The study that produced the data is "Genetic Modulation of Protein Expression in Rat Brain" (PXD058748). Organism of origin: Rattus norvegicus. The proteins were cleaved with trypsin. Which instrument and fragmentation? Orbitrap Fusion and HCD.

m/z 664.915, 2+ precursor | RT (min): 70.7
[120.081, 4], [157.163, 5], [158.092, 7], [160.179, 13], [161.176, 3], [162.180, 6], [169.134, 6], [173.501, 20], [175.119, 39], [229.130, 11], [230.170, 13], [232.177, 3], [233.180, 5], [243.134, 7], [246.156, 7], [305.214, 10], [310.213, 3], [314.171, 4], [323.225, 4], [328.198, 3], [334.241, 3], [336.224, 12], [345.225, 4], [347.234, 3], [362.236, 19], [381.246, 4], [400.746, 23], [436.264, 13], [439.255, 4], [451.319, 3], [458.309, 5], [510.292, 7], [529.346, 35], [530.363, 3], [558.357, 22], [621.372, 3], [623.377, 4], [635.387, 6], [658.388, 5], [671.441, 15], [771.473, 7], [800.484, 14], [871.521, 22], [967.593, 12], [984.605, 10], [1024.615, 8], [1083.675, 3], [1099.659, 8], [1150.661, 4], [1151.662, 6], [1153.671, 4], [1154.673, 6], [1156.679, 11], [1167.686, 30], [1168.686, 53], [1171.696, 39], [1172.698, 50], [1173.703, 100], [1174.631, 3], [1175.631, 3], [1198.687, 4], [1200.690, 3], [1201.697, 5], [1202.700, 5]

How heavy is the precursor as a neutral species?
It is 1327.815 Da, since (m/z − 1.00728) × 2 gives that value.

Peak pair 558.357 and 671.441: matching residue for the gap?
It works out to 113.084, which fits leucine or isoleucine (L/I) (residue mass 113.084).

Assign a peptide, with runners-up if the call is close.
[TMTpro]-GPVLEALVAR
Est. probability: 99%
Also possible: -

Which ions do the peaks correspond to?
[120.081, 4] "?", [157.163, 5] "?", [158.092, 7] "y1-NH3+", [160.179, 13] "?", [161.176, 3] "?", [162.180, 6] "?", [169.134, 6] "?", [173.501, 20] "?", [175.119, 39] "y1+", [229.130, 11] "y2-NH3+", [230.170, 13] "?", [232.177, 3] "?", [233.180, 5] "?", [243.134, 7] "?", [246.156, 7] "y2+", [305.214, 10] "tag ion", [310.213, 3] "int PVL", [314.171, 4] "int LEA", [323.225, 4] "?", [328.198, 3] "y3-NH3+", [334.241, 3] "a1+", [336.224, 12] "?", [345.225, 4] "y3+", [347.234, 3] "?", [362.236, 19] "b1+", [381.246, 4] "?", [400.746, 23] "?", [436.264, 13] "?", [439.255, 4] "int PVLE", [451.319, 3] "?", [458.309, 5] "y4+", [510.292, 7] "int PVLEA", [529.346, 35] "y5+", [530.363, 3] "a3+", [558.357, 22] "b3+", [621.372, 3] "?", [623.377, 4] "int PVLEAL", [635.387, 6] "?", [658.388, 5] "y6+", [671.441, 15] "b4+", [771.473, 7] "y7+", [800.484, 14] "b5+", [871.521, 22] "b6+", [967.593, 12] "y9+", [984.605, 10] "b7+", [1024.615, 8] "?", [1083.675, 3] "b8+", [1099.659, 8] "?", [1150.661, 4] "?", [1151.662, 6] "?", [1153.671, 4] "?", [1154.673, 6] "?", [1156.679, 11] "?", [1167.686, 30] "?", [1168.686, 53] "?", [1171.696, 39] "?", [1172.698, 50] "?", [1173.703, 100] "?", [1174.631, 3] "?", [1175.631, 3] "?", [1198.687, 4] "?", [1200.690, 3] "?", [1201.697, 5] "?", [1202.700, 5] "?"

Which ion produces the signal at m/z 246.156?
m/z 246.156: y2+, the last 2 residues (AR), charge 1+.